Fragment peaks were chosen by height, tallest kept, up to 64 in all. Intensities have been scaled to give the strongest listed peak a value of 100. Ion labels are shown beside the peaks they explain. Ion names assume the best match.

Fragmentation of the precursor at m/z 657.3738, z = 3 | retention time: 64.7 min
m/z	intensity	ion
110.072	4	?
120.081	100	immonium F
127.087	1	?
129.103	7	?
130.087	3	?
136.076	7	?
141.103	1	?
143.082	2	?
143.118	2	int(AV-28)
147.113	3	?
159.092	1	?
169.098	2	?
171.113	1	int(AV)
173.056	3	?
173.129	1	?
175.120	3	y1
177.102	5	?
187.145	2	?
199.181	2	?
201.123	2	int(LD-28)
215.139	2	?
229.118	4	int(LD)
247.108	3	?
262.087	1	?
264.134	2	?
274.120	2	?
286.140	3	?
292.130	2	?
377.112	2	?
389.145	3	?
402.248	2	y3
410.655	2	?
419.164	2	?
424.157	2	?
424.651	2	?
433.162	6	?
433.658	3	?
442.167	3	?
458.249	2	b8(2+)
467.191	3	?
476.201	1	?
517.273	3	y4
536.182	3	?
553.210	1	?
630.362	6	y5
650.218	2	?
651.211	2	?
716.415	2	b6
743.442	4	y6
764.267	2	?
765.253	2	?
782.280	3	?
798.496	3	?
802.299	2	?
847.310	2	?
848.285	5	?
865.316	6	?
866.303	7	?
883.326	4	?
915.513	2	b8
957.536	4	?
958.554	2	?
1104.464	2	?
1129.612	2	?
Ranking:
1. KFNLNVQAVNVLLDNIR	90%
Modified residues: none
Elemental formula: C88H148N26O25
Error: -5.7 ppm
Matched intensity: 48%
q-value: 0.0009
Residues the ladder does not order: K1-V6, Q7-A8, V9-V11, N15-I16

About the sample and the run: Proteolysis: trypsin. Precursor fragmentation: HCD.